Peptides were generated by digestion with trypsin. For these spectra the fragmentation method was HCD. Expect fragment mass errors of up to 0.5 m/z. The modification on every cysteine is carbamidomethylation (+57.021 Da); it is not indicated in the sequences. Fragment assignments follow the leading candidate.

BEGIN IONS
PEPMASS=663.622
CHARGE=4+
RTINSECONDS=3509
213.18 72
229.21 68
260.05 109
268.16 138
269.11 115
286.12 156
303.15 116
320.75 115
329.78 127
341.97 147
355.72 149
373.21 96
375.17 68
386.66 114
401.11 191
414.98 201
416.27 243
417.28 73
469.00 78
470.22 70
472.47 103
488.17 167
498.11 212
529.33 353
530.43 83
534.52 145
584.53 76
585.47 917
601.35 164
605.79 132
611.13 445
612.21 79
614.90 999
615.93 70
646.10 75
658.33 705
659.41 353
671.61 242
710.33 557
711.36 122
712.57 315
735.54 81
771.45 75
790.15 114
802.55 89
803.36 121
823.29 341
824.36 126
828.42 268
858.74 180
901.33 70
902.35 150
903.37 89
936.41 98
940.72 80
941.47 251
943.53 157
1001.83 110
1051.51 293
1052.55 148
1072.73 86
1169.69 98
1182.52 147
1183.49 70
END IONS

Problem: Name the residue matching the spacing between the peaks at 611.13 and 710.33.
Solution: The residue matching the gap of 99.20 is valine (V), residue mass 99.07.

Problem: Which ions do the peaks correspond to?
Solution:
303.15	y2
416.27	y3
529.33	y4
658.33	y5
329.78	y5++
771.45	y6
828.42	y7
414.98	y7++
943.53	y8
472.47	y8++
614.90	y11++
671.61	y12++
735.54	y13++
534.52	y14+++
858.74	y15++
286.12	b2
498.11	b4
611.13	b5
710.33	b6
355.72	b6++
823.29	b7
936.41	b8
469.00	b8++
1051.51	b9
1182.52	b10
712.57	b12++
941.47	b17++
605.79	y11-H2O++
268.16	b2-H2O
417.28	y3 iso1
530.43	y4 iso1
612.21	b5 iso1
659.41	y5 iso1
711.36	b6 iso1
824.36	b7 iso1
1052.55	b9 iso1
1183.49	b10 iso1

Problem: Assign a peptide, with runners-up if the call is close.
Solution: ERPDLVLLDMKIPGMDGIEILKR (prob. 0.99)

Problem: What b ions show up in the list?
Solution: b2, b4, b5, b6, b7, b8, b9, b10, b12 and b17.

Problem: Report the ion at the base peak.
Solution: The ion y11++ accounts for m/z 614.90: the last 11 residues (PGMDGIEILKR), charge 2+.